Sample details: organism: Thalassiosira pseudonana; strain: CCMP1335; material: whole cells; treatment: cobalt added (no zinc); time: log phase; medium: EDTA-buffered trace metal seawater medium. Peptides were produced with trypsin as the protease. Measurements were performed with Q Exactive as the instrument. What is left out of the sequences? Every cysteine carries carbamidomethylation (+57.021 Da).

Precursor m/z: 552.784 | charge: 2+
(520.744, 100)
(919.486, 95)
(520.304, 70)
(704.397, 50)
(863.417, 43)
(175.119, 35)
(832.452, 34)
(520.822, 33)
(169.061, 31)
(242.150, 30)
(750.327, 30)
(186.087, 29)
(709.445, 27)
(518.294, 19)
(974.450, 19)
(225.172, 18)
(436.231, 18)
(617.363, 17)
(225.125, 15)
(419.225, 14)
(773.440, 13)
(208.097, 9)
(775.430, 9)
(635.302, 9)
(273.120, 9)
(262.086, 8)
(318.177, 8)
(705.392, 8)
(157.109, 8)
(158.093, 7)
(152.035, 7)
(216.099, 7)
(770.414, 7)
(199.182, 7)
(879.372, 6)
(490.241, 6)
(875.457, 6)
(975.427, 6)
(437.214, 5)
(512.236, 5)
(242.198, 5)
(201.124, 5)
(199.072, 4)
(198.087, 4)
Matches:
1) GQSGASVETLR (99%)
Elemental formula: C44H77N15O18
Theoretical neutral mass: 1103.5571 Da
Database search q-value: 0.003
Protein: Uncharacterized protein (THAPSDRAFT_25047, B8CDB9)
Residues: 63-73
Peak assignments: y9 919.486, y6 704.397, y1 175.119, y8 832.452, b2-17 169.061, b2 186.087, y4 518.294, y5 617.363, y7 775.430, b3 273.120, y1-18 157.109, a2 158.093, internal SGA 216.099, internal SGA-18 198.087